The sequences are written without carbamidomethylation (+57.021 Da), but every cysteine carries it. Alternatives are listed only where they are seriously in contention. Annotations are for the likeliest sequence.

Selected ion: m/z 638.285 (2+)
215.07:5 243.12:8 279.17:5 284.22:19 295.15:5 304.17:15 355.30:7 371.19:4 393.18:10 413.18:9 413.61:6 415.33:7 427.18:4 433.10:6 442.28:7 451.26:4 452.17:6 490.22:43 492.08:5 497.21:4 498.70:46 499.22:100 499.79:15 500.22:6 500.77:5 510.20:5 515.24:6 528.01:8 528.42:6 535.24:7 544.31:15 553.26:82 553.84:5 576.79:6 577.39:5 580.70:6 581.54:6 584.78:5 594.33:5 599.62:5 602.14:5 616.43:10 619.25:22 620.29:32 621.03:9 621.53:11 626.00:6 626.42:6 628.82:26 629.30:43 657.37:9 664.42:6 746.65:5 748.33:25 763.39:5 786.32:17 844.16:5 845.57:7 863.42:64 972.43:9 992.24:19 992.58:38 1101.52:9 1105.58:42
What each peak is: 304.17 is y2 +ER; 433.10 is y3 +E; 490.22 is y4 +G; 619.25 is y5 +E; 748.33 is y6 +E; 863.42 is y7 +D; 992.58 is y8 +E; 1105.58 is y9 +L; 553.26 is y9++; 284.22 is b3 +AVL; 413.18 is b4 +E; 528.42 is b5 +D; 657.37 is b6 +E; 786.32 is b7 +E; 972.43 is b9 +GE; 1101.52 is b10 +E; 544.31 is y9-H2O++; 510.20 is b5-H2O; 629.30 is p-H2O++
Interpretation: AVLEDEEGEER
Confidence in the match: confident
Elemental formula: C51H82N14O24
Intensity explained: 50%
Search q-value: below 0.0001
From protein: Plus3 domain-containing protein (AB1Y20_003539, A0AB34J7F7)
Organism: Prymnesium parvum
Neutral mass: 1274.555 Da
Order taken from the database: A1-V2

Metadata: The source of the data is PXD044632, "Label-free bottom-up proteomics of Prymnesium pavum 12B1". The sample was prepared from Prymnesium parvum. Protease for the digest: trypsin. The instrument was Orbitrap Fusion, and the fragmentation method was CID. Fragment masses are of low resolution, good to about 0.5 m/z.